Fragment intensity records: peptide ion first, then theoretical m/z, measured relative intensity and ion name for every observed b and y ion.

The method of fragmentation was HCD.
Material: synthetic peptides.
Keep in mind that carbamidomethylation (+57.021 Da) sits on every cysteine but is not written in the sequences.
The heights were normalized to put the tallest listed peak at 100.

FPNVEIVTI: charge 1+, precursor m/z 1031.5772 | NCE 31
233.150, Intensität 6 [y(2)]
245.128, Intensität 20 [b(2)]
332.218, Intensität 3 [y(3)]
359.171, Intensität 42 [b(3)]
458.240, Intensität 43 [b(4)]
587.282, Intensität 100 [b(5)]
700.366, Intensität 68 [b(6)]
799.435, Intensität 21 [b(7)]

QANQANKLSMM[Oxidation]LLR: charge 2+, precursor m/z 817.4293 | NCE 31
175.119, Intensität 80 [y(1)]
200.103, Intensität 41 [b(2)]
288.203, Intensität 24 [y(2)]
314.146, Intensität 75 [b(3)]
401.287, Intensität 15 [y(3)]
442.204, Intensität 20 [b(4)]
504.291, Intensität 5 [y(8) 2+]
513.242, Intensität 20 [b(5)]
548.323, Intensität 11 [y(4)]
596.831, Intensität 10 [y(10) 2+]
627.284, Intensität 8 [b(6)]
660.860, Intensität 19 [y(11) 2+]
679.363, Intensität 21 [y(5)]
717.881, Intensität 56 [y(12) 2+]
753.400, Intensität 46 [y(13) 2+]
755.379, Intensität 13 [b(7)]
766.395, Intensität 100 [y(6)]
868.464, Intensität 17 [b(8)]
879.479, Intensität 96 [y(7)]
1007.574, Intensität 38 [y(8)]
1121.617, Intensität 68 [y(9)]
1192.654, Intensität 51 [y(10)]
1320.713, Intensität 17 [y(11)]
1434.756, Intensität 12 [y(12)]

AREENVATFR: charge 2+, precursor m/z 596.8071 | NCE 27
175.119, Intensität 100 [y(1)]
228.146, Intensität 30 [b(2)]
322.187, Intensität 9 [y(2)]
357.188, Intensität 5 [b(3)]
385.693, Intensität 6 [b(7) 2+]
423.235, Intensität 20 [y(3)]
436.217, Intensität 6 [b(8) 2+]
486.231, Intensität 43 [b(4)]
494.272, Intensität 40 [y(4)]
561.289, Intensität 10 [y(9) 2+]
593.341, Intensität 22 [y(5)]
600.274, Intensität 19 [b(5)]
699.342, Intensität 25 [b(6)]
707.383, Intensität 53 [y(6)]
770.379, Intensität 39 [b(7)]
836.426, Intensität 30 [y(7)]
871.427, Intensität 42 [b(8)]
965.469, Intensität 78 [y(8)]
1018.495, Intensität 64 [b(9)]

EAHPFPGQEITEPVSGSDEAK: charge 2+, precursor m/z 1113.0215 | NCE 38
147.113, Intensität 17 [y(1)]
201.087, Intensität 2 [b(2)]
218.150, Intensität 26 [y(2)]
338.146, Intensität 100 [b(3)]
347.193, Intensität 7 [y(3)]
435.199, Intensität 12 [b(4)]
462.219, Intensität 11 [y(4)]
549.251, Intensität 8 [y(5)]
582.267, Intensität 19 [b(5)]
606.273, Intensität 19 [y(6)]
693.305, Intensität 38 [y(7)]
736.341, Intensität 3 [b(7)]
745.354, Intensität 2 [y(14) 2+]
792.373, Intensität 4 [y(8)]
864.400, Intensität 5 [b(8)]
889.426, Intensität 61 [y(9)]
993.442, Intensität 8 [b(9)]
1018.469, Intensität 4 [y(10)]
1106.526, Intensität 4 [b(10)]
1119.516, Intensität 11 [y(11)]
1232.600, Intensität 5 [y(12)]
1336.617, Intensität 5 [b(12)]
1361.643, Intensität 2 [y(13)]

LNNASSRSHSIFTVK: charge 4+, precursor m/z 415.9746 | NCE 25
147.113, Intensität 31 [y(1)]
228.134, Intensität 21 [b(2)]
246.181, Intensität 3 [y(2)]
347.229, Intensität 7 [y(3)]
416.240, Intensität 67 [y(7) 2+]
416.895, Intensität 4 [y(11) 3+]
440.574, Intensität 23 [y(12) 3+]
478.588, Intensität 46 [y(13) 3+]
494.297, Intensität 36 [y(4)]
516.602, Intensität 100 [y(14) 3+]
527.755, Intensität 17 [b(10) 2+]
581.322, Intensität 18 [y(10) 2+]
607.381, Intensität 4 [y(5)]
624.838, Intensität 98 [y(11) 2+]
660.357, Intensität 85 [y(12) 2+]
694.413, Intensität 22 [y(6)]
708.355, Intensität 3 [b(13) 2+]
717.378, Intensität 19 [y(13) 2+]

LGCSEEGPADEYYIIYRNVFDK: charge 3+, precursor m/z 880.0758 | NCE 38
147.113, Intensität 64 [y(1)]
171.113, Intensität 41 [b(2)]
262.140, Intensität 78 [y(2)]
331.143, Intensität 64 [b(3)]
409.208, Intensität 53 [y(3)]
622.320, Intensität 14 [y(5)]
778.421, Intensität 30 [y(6)]
811.914, Intensität 12 [y(12) 2+]
941.484, Intensität 57 [y(7)]
953.473, Intensität 16 [y(15) 2+]
981.983, Intensität 13 [y(16) 2+]
1054.568, Intensität 100 [y(8)]
1167.652, Intensität 67 [y(9)]
1330.715, Intensität 74 [y(10)]
1493.779, Intensität 31 [y(11)]
1622.821, Intensität 24 [y(12)]

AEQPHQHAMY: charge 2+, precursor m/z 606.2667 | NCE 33
201.087, Intensität 62 [b(2)]
313.122, Intensität 28 [y(2)]
329.146, Intensität 26 [b(3)]
414.691, Intensität 88 [b(7) 2+]
442.198, Intensität 33 [y(7) 2+]
450.210, Intensität 86 [b(8) 2+]
521.218, Intensität 32 [y(4)]
649.276, Intensität 29 [y(5)]
828.375, Intensität 35 [b(7)]
883.388, Intensität 100 [y(7)]
899.412, Intensität 41 [b(8)]

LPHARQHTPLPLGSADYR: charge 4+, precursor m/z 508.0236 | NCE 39
175.119, Intensität 21 [y(1)]
211.144, Intensität 12 [b(2)]
306.143, Intensität 1 [y(5) 2+]
314.507, Intensität 2 [b(8) 3+]
338.182, Intensität 100 [y(2)]
346.858, Intensität 2 [b(9) 3+]
348.203, Intensität 4 [b(3)]
416.904, Intensität 1 [b(11) 3+]
420.733, Intensität 8 [b(7) 2+]
453.209, Intensität 15 [y(3)]
471.257, Intensität 41 [b(8) 2+]
519.783, Intensität 29 [b(9) 2+]
524.246, Intensität 10 [y(4)]
576.325, Intensität 45 [b(10) 2+]
611.278, Intensität 9 [y(5)]
624.852, Intensität 1 [b(11) 2+]
668.300, Intensität 55 [y(6)]
703.400, Intensität 3 [b(6)]
781.384, Intensität 11 [y(7)]
840.459, Intensität 7 [b(7)]
878.437, Intensität 5 [y(8)]
941.506, Intensität 7 [b(8)]

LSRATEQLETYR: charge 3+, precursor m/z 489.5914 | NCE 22
175.119, Intensität 5 [y(1)]
201.123, Intensität 1 [b(2)]
220.119, Intensität 1 [y(3) 2+]
265.158, Intensität 2 [b(5) 2+]
284.640, Intensität 4 [y(4) 2+]
329.680, Intensität 10 [b(6) 2+]
341.182, Intensität 14 [y(5) 2+]
357.224, Intensität 1 [b(3)]
393.709, Intensität 50 [b(7) 2+]
405.211, Intensität 6 [y(6) 2+]
439.230, Intensität 48 [y(3)]
450.251, Intensität 23 [b(8) 2+]
469.733, Intensität 1 [y(7) 2+]
514.772, Intensität 9 [b(9) 2+]
520.256, Intensität 1 [y(8) 2+]
529.309, Intensität 7 [b(5)]
565.296, Intensität 3 [b(10) 2+]
568.273, Intensität 100 [y(4)]
633.826, Intensität 4 [y(10) 2+]
658.352, Intensität 27 [b(6)]
677.341, Intensität 13 [y(11) 2+]
681.357, Intensität 51 [y(5)]
786.410, Intensität 50 [b(7)]
809.415, Intensität 8 [y(6)]
899.495, Intensität 8 [b(8)]
938.458, Intensität 1 [y(7)]
1028.537, Intensität 1 [b(9)]

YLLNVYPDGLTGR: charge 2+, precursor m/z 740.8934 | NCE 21
175.119, Intensität 1 [y(1)]
232.140, Intensität 2 [y(2)]
277.155, Intensität 41 [b(2)]
333.188, Intensität 4 [y(3)]
358.190, Intensität 1 [y(7) 2+]
390.239, Intensität 14 [b(3)]
439.722, Intensität 2 [y(8) 2+]
446.272, Intensität 1 [y(4)]
503.294, Intensität 7 [y(5)]
504.282, Intensität 15 [b(4)]
546.278, Intensität 3 [y(10) 2+]
602.820, Intensität 26 [y(11) 2+]
603.350, Intensität 47 [b(5)]
618.321, Intensität 3 [y(6)]
659.362, Intensität 2 [y(12) 2+]
715.373, Intensität 97 [y(7)]
766.413, Intensität 18 [b(6)]
863.466, Intensität 1 [b(7)]
878.437, Intensität 100 [y(8)]
977.505, Intensität 18 [y(9)]
978.493, Intensität 8 [b(8)]
1035.515, Intensität 1 [b(9)]
1091.548, Intensität 27 [y(10)]
1148.599, Intensität 1 [b(10)]
1204.632, Intensität 14 [y(11)]
1249.646, Intensität 1 [b(11)]
1306.668, Intensität 1 [b(12)]
1317.716, Intensität 1 [y(12)]